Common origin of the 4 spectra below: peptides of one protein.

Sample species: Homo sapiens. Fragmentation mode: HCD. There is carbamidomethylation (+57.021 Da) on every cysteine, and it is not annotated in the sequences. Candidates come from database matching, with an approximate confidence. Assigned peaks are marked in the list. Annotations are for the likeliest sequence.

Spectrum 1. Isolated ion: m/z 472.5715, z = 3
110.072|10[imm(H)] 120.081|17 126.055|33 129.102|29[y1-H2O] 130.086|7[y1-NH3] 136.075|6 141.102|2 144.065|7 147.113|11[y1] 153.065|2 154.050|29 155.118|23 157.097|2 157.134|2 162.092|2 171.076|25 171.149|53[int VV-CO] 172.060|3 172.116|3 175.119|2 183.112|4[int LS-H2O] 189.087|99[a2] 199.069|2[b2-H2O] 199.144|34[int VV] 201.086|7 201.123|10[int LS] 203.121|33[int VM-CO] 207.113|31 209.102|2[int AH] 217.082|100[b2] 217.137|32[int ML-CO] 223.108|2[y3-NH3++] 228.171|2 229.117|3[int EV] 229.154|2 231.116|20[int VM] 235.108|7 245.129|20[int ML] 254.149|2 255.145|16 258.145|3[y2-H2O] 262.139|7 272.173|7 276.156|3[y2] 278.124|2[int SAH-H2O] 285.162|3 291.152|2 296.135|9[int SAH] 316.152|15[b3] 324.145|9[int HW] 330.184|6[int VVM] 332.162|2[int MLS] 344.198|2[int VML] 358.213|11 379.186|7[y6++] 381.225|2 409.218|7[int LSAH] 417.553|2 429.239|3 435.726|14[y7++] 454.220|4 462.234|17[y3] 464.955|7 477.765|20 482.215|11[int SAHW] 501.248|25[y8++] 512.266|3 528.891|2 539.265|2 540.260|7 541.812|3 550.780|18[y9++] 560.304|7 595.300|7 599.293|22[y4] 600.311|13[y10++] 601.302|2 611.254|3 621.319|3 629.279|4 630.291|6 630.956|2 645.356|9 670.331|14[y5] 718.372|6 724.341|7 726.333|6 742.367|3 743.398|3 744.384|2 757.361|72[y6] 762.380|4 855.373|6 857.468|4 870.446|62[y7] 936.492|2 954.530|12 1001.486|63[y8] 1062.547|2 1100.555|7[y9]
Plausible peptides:
1) SEVVMLSAHWEK 0.99

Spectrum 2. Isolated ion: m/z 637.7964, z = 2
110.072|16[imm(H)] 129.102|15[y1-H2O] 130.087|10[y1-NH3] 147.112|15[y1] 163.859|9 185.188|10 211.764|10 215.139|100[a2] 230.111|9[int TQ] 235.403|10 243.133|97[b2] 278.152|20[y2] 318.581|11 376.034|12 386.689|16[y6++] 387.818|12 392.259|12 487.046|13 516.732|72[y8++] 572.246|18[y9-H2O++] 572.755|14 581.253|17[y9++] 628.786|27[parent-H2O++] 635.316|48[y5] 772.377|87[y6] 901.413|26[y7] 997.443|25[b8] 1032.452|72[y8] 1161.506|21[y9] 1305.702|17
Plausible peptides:
1) LEMEHTQQMK 0.99

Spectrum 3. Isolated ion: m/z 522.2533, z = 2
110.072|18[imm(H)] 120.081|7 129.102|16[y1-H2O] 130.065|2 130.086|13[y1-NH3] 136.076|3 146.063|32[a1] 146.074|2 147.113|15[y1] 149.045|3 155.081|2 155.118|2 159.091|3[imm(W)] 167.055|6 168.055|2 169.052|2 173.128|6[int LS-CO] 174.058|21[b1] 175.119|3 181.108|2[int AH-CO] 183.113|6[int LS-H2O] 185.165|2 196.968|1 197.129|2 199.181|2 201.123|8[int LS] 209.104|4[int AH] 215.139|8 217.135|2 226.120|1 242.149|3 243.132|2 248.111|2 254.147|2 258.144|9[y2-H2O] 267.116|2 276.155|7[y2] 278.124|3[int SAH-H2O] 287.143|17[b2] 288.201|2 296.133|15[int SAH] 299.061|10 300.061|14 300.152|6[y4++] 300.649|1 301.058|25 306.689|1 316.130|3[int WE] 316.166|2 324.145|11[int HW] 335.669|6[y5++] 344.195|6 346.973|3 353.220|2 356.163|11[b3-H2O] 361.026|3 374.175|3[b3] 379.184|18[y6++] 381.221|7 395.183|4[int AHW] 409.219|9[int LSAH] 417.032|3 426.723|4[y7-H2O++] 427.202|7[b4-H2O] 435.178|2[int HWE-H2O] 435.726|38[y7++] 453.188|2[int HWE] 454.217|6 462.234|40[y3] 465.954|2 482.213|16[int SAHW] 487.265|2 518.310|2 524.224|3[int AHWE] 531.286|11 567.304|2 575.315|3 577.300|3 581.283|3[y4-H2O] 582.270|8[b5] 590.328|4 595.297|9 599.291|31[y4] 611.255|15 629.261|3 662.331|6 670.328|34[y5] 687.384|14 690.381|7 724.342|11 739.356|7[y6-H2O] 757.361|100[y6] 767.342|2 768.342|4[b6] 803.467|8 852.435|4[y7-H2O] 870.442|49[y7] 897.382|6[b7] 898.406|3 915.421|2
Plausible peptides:
1) (ac)-MLSAHWEK 0.99

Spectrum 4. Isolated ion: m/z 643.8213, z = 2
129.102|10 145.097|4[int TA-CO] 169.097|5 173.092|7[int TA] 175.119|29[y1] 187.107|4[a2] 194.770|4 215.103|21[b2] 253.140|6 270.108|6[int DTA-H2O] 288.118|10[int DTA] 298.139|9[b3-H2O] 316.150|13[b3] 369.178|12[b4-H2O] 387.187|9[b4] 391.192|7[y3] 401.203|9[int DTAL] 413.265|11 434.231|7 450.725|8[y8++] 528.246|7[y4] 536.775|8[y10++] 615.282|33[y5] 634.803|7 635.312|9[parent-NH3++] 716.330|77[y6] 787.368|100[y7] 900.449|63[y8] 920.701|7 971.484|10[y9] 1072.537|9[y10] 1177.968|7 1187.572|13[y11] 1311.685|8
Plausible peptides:
1) VDTALATSHTDR 0.99

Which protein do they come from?
Dysbindin (DTNBP1, Q96EV8).

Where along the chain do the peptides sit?
SEVVMLSAHWEK (78-89), MLSAHWEK (82-89), LEMEHTQQMK (182-191), VDTALATSHTDR (328-339).

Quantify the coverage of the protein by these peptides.
Covered: 34 of 351 residues = 10%.